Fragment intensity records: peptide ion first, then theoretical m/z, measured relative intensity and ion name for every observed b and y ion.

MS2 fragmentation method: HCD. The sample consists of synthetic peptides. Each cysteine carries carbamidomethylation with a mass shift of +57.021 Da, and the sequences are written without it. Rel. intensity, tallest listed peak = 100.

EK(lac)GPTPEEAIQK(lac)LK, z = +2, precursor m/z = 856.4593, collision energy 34
1382.75  38 = y12
1325.73  15 = y11
1228.68  8 = y10
1127.63  100 = y9
1030.58  8 = y8
901.54  17 = y7
772.49  14 = y6
701.46  8 = y5
614.84  3 = y10(2+)
588.37  23 = y4
564.32  34 = y9(2+)
460.31  18 = y3
387.19  9 = b3
330.17  17 = b2
260.20  6 = y2
147.11  15 = y1

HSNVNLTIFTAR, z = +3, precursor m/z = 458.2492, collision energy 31
935.53  1 = y8
879.47  2 = b8
821.49  4 = y7
766.38  13 = b7
708.40  38 = y6
665.34  17 = b6
607.36  56 = y5
552.25  50 = b5
494.27  100 = y4
438.21  31 = b4
383.70  3 = b7(2+)
354.71  1 = y6(2+)
347.20  31 = y3
339.14  11 = b3
304.18  3 = y5(2+)
276.63  11 = b5(2+)
247.64  4 = y4(2+)
246.16  4 = y2
225.10  11 = b2
219.61  2 = b4(2+)
175.12  32 = y1

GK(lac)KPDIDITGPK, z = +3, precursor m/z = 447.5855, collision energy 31
955.51  7 = y9
826.43  16 = b7
743.43  5 = y7
642.36  3 = y11(2+)
630.35  31 = y6
598.32  18 = b5
542.31  7 = y10(2+)
515.32  17 = y5
483.29  1 = b4
413.72  5 = b7(2+)
402.23  26 = y4
386.24  9 = b3
372.22  2 = y7(2+)
315.68  1 = y6(2+)
301.19  11 = y3
299.66  7 = b5(2+)
258.14  16 = b2
244.17  16 = y2
242.15  10 = b4(2+)
201.62  1 = y4(2+)
147.11  100 = y1

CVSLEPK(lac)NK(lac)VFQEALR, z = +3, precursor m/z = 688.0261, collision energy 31
1473.81  2 = y11
1446.73  1 = b11
1176.64  21 = y9
1062.59  7 = y8
1000.48  4 = b8
862.48  44 = y7
763.41  100 = y6
737.41  16 = y11(2+)
688.88  33 = y10(2+)
616.34  27 = y5
488.28  23 = y4
382.21  6 = y6(2+)
359.24  13 = y3
308.67  1 = y5(2+)
288.20  14 = y2
175.12  35 = y1

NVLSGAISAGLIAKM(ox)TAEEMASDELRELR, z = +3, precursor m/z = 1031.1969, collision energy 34
1088.57  39 = y9
742.41  51 = b8
655.38  36 = b7
542.29  90 = b6
471.26  78 = b5
414.23  60 = b4
327.20  43 = b3
288.20  78 = y2
287.18  32 = y4(2+)
214.12  48 = b2
175.12  100 = y1

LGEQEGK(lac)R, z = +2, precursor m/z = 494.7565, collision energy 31
875.42  100 = y7
818.40  29 = y6
689.36  49 = y5
561.30  56 = y4
557.26  2 = b5
432.26  68 = y3
428.21  4 = b4
375.24  4 = y2
345.18  3 = y5(2+)
300.16  14 = b3
281.15  1 = y4(2+)
175.12  66 = y1
171.11  42 = b2